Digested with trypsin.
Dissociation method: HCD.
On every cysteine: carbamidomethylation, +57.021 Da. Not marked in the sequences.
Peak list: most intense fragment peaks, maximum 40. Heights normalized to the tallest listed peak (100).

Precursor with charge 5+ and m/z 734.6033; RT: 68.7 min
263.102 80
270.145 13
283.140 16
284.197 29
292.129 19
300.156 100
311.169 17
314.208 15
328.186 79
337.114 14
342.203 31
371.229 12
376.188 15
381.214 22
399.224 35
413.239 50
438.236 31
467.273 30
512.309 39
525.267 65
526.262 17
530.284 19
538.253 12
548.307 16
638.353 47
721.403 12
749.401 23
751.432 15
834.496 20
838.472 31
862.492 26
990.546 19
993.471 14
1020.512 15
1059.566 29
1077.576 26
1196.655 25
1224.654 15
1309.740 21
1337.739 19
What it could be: {"VLDLAIPVNRPGQIQSFLLSGNQNQQSILSGFSK": 0.30, "VLDLAIPVNRPGQLQSFLLSGNQNQQSILSGFSK": 0.30, "other": 0.40}
The I/L forms fit the peaks equally well.
Fragment ions for the first candidate:
mz,ion
283.140,int PGQ
292.129,int SGF
300.156,int DLA
311.169,y6-NH3^2+
314.208,int LLS
328.186,b3
342.203,int LDL
371.229,int LLSG
381.214,y3
413.239,int LDLA
438.236,y4
467.273,int PVNR
512.309,b5
525.267,y5
638.353,y6
751.432,y7
838.472,y8